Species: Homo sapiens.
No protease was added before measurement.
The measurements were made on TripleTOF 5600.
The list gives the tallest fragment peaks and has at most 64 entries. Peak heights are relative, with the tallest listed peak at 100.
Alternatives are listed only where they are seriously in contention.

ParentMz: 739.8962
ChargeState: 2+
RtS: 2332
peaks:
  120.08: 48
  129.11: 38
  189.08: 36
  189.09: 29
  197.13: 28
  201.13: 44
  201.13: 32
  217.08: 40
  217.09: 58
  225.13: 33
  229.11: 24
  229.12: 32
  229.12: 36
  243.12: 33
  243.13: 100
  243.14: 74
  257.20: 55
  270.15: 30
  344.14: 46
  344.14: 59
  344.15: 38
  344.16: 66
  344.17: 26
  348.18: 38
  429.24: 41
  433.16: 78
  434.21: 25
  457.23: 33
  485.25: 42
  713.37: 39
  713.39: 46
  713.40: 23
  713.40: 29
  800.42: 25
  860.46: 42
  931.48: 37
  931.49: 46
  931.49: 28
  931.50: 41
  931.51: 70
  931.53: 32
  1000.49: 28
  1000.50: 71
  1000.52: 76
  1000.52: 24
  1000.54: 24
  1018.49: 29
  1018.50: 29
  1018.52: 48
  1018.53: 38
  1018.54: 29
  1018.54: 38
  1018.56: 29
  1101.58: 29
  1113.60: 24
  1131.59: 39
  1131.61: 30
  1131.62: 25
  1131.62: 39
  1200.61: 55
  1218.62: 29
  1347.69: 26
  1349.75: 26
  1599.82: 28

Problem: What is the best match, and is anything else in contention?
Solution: LDDLKGAFASLSEL
Estimated confidence: 0.99

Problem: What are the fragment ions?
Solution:
348.18  y3 +SEL
229.12  b2 +LD
344.14  b3 +D
457.23  b4 +L
713.39  b7 +KGA
860.46  b8 +F
931.49  b9 +A
1018.52  b10 +S
1131.61  b11 +L
1218.62  b12 +S
1347.69  b13 +E
243.13  y2-H2O
1000.52  b10-H2O
1113.60  b11-H2O
1200.61  b12-H2O
201.13  a2
429.24  a4
120.08  imm. F

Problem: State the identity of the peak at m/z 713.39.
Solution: The annotation at m/z 713.39 is b7, which stands for the first 7 residues (LDDLKGA), charge 1+.